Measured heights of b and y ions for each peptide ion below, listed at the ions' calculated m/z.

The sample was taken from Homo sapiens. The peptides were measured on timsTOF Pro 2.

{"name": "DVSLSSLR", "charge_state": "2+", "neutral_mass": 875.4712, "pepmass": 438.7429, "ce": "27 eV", "ions": {"215.103": [80, "b2"],"375.235": [63, "y3"],"462.267": [42, "y4"],"575.351": [93, "y5"],"662.383": [100, "y6"]}}

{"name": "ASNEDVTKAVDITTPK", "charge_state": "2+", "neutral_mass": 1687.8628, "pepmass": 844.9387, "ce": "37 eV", "ions": {"244.166": [75, "y2"],"446.261": [13, "y4"],"517.189": [72, "b5"],"559.345": [72, "y5"],"616.257": [37, "b6"],"844.477": [92, "y8"],"845.400": [59, "b8"],"916.437": [80, "b9"],"972.572": [44, "y9"],"1073.620": [100, "y10"],"1445.712": [17, "b14"]}}

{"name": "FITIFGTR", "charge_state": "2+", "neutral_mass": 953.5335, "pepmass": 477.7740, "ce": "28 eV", "ions": {"261.160": [17, "b2"],"333.188": [18, "y3"],"362.207": [22, "b3"],"480.257": [12, "y4"],"593.341": [25, "y5"],"679.381": [9, "b6"],"694.388": [100, "y6"],"807.472": [12, "y7"]}}

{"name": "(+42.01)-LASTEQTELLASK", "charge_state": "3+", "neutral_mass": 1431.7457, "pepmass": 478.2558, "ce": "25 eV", "ions": {"305.182": [78, "y3"],"418.266": [100, "y4"],"531.350": [42, "y5"],"660.393": [55, "y6"],"902.410": [19, "b8"],"1015.494": [32, "b9"]}}

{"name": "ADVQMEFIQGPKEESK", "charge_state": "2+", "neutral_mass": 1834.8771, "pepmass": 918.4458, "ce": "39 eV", "ions": {"286.140": [29, "b3"],"414.198": [22, "b4"],"492.230": [40, "y4"],"545.239": [56, "b5"],"674.281": [100, "b6"],"717.378": [52, "y6"],"774.399": [22, "y7"],"821.350": [60, "b7"],"902.458": [90, "y8"],"934.434": [41, "b8"],"1015.542": [12, "y9"],"1162.610": [32, "y10"]}}

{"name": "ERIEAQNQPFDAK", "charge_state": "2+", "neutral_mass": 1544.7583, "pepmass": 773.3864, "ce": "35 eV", "ions": {"218.150": [100, "y2"],"333.177": [77, "y3"],"528.278": [38, "b4"],"577.298": [36, "y5"],"599.315": [61, "b5"],"727.373": [49, "b6"],"841.416": [43, "b7"],"969.475": [41, "b8"],"1147.538": [34, "y10"],"1213.596": [22, "b10"],"1328.623": [45, "b11"],"1399.660": [8, "b12"]}}

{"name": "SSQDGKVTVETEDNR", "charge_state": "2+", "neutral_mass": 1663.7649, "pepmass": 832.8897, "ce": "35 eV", "ions": {"289.162": [100, "y2"],"533.231": [51, "y4"],"603.273": [66, "b6"],"634.279": [30, "y5"],"702.342": [67, "b7"],"763.322": [76, "y6"],"862.390": [69, "y7"],"902.458": [71, "b9"],"963.438": [42, "y8"],"1062.506": [49, "y9"],"1132.548": [29, "b11"],"1190.601": [83, "y10"],"1376.618": [23, "b13"]}}